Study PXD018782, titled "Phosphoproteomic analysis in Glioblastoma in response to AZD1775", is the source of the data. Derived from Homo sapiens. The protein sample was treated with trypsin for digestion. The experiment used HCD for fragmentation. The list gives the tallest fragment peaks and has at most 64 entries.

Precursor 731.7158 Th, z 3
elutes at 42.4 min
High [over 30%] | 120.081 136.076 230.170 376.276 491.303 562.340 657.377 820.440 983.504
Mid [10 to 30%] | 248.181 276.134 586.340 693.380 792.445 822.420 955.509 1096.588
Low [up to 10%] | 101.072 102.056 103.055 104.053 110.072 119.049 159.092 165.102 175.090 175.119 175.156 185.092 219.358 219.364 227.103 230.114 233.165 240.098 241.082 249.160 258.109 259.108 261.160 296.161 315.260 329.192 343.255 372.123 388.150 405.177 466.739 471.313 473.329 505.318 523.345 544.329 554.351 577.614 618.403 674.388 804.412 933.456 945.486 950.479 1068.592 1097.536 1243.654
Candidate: [TMT6plex]-LQDAYYIFQEMADK[TMT6plex]
Posterior probability: 99%
Theoretical neutral mass: 2192.1229 Da
Share of listed intensity explained: 86%
Cleavages seen: 13 of 13
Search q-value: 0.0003
From protein: Coatomer subunit epsilon (COPE, O14579)
Residues: 198-211
Stretches of unproven order: none
Peak identities: 101.072 = imm Q, 102.056 = imm E, 104.053 = imm M, 120.081 = imm F, 136.076 = imm Y, 230.114 = internal-QE-CO, 230.170 = whole tag, 233.165 = internal-IF-CO, 240.098 = internal-QE-H2O, 258.109 = internal-QE, 261.160 = internal-IF, 276.134 = internal-FQ, 315.260 = a1, 343.255 = b1, 376.276 = y1, 405.177 = internal-FQE, 466.739 = y6-H2O²⁺, 471.313 = b2, 491.303 = y2, 544.329 = y3-H2O, 562.340 = y3, 586.340 = b3, 657.377 = b4, 693.380 = y4, 792.445 = a5, 820.440 = b5, 822.420 = y5, 933.456 = y6-NH3, 950.479 = y6, 955.509 = a6, 983.504 = b6, 1068.592 = a7, 1096.588 = b7, 1243.654 = b8